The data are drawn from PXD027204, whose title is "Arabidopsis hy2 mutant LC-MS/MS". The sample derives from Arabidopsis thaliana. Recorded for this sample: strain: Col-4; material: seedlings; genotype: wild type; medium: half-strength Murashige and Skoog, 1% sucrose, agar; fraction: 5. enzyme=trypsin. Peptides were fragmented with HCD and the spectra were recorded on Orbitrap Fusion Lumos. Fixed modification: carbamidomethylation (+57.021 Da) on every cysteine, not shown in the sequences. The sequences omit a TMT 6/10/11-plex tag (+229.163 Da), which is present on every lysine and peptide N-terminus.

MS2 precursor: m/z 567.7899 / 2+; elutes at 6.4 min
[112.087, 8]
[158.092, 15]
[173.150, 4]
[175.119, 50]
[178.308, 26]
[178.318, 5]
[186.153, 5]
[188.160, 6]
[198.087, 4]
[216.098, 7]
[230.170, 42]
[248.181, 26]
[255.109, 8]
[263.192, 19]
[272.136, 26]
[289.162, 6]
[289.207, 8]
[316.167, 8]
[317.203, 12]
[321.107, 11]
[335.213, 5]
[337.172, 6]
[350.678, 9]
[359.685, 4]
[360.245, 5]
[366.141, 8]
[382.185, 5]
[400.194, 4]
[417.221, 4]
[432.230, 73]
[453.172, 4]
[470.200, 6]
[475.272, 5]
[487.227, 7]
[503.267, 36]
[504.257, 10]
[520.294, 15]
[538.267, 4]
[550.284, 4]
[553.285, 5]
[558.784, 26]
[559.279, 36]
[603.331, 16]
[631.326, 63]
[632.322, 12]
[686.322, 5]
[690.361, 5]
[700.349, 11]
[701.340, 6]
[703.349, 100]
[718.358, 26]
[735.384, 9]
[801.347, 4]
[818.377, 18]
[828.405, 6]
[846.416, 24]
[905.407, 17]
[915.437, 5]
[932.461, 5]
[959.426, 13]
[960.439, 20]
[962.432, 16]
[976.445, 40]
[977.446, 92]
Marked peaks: 175.119 y1 | 289.162 y2 | 417.221 y3 | 504.257 y4 | 703.349 y6 | 818.377 y7 | 317.203 b1 | 432.230 b2 | 503.267 b3 | 631.326 b4 | 718.358 b5 | 846.416 b6 | 158.092 y1-NH3 | 272.136 y2-NH3 | 400.194 y3-NH3 | 487.227 y4-NH3 | 686.322 y6-NH3 | 801.347 y7-NH3 | 700.349 b5-H2O | 828.405 b6-H2O | 289.207 a1 | 475.272 a3 | 603.331 a4 | 690.361 a5 | 558.784 precursor-H2O++ | 559.279 precursor-NH3++ | 198.087 int QS-H2O | 216.098 int QS | 112.087 Imm-R-NH3 | 230.170 cleaved tag
Best hit: SDAQSQNR
P(correct): 0.99
Formula: C41[13C]4H76N15[15N]O18
Measured neutral mass: 1133.565 Da
Order not shown by the fragments: none